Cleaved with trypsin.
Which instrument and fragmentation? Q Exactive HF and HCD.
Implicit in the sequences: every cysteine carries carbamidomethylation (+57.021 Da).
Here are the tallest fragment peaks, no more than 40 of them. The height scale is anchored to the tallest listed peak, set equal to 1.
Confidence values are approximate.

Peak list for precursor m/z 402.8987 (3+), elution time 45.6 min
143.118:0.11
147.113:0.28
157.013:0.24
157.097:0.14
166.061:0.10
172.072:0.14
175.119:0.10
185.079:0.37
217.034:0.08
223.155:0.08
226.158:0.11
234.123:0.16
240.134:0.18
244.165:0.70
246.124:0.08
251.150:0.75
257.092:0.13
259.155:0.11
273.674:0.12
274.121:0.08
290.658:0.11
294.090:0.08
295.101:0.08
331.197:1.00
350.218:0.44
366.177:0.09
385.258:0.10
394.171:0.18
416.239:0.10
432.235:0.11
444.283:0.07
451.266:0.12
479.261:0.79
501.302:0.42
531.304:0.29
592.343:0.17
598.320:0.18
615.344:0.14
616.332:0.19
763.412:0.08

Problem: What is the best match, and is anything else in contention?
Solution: LHVEINGISPK
Match confidence: secure

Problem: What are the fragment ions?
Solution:
331.197 y3
479.261 b4
251.150 b2
244.165 y2
350.218 b3
501.302 y5
147.113 y1
598.320 y6-NH3
240.134 b4++
592.343 b5
172.072 int NG
157.097 y3-H2O++
615.344 y6
451.266 a4
366.177 int HVE
763.412 b7
223.155 a2
444.283 y4

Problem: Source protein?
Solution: Transforming growth factor beta-1 proprotein (Tgfb1, P04202), residues 232 to 242.

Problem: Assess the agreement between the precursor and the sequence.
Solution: The calculated value is m/z 402.8996, and the resulting error is -2.1 ppm.

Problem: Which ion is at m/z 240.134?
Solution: m/z 240.134, ion b4++, the first 4 residues (LHVE), charge 2+.